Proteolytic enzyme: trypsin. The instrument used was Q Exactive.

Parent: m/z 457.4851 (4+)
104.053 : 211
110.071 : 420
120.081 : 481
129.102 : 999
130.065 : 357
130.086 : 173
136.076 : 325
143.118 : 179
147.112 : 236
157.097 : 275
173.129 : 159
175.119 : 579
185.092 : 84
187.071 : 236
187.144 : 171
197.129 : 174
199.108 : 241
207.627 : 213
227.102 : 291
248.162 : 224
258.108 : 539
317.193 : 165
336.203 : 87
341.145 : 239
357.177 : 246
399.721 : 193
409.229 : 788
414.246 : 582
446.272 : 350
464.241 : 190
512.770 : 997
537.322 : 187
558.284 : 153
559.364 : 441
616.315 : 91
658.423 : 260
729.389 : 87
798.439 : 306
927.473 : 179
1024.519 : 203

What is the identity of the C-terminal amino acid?
The residue is arginine (R).

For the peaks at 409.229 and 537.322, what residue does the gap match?
The step is 128.093; lysine (K) has residue mass 128.095 and matches it.

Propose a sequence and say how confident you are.
VGEAMTTLPENFKPHR - confident

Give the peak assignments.
175.119 [y1]; 409.229 [y3]; 537.322 [y4]; 798.439 [y6]; 399.721 [y6^2]; 927.473 [y7]; 464.241 [y7^2]; 1024.519 [y8]; 512.770 [y8^2]; 157.097 [b2]; 357.177 [b4]; 129.102 [a2]; 187.071 [int. GE]; 199.108 [int. PE-28]; 227.102 [int. PE]; 258.108 [int. GEA]; 341.145 [int. PEN]; 104.053 [immonium M]; 110.071 [immonium H]; 120.081 [immonium F]

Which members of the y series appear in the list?
y1, y3, y4, y6, y7 and y8.

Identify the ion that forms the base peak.
Identity of m/z 129.102: a2 - the first 2 residues (VG), charge 1+, minus CO.

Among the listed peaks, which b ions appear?
b2 and b4.